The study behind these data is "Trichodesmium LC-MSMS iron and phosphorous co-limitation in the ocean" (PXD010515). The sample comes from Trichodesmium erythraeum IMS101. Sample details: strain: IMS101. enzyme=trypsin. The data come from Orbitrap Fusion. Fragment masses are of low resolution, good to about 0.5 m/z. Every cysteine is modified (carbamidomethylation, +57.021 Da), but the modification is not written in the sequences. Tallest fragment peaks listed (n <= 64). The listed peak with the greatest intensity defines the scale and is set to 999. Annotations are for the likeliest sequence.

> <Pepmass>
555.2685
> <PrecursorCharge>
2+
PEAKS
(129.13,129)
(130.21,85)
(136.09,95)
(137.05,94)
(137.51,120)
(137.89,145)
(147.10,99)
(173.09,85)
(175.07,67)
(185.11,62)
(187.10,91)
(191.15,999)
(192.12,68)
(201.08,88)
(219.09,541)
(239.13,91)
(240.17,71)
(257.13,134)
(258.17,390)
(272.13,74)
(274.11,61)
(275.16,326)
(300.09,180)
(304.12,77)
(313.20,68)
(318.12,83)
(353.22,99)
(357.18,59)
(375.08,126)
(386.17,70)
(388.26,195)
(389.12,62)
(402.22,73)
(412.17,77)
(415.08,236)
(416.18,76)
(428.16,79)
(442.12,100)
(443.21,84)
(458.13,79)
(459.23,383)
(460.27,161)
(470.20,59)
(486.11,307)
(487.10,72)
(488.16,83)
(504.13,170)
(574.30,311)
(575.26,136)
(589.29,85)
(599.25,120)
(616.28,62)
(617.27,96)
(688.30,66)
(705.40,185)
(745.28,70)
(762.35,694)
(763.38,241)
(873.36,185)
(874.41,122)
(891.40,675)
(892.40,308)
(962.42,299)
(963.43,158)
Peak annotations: y1-H2O 129.13, y1 147.10, a2 191.15, b2-H2O 201.08, b2 219.09, y2-H2O 257.13, y2-NH3 258.17, y2 275.16, y6++ 353.22, y3 388.26, y3 isotope 389.12, y4 459.23, y4 isotope 460.27, y5 574.30, y5 isotope 575.26, y6-NH3 688.30, y6 705.40, y7-NH3 745.28, y7 762.35, y7 isotope 763.38, y8-H2O 873.36, y8 891.40, y8 isotope 892.40, y9 962.42
Match: FAEGMDALQK 99%
PTMs: none | Backbone bonds with an ion: 9 of 9 | Observed mass: 1108.522 Da | Order taken from the database: none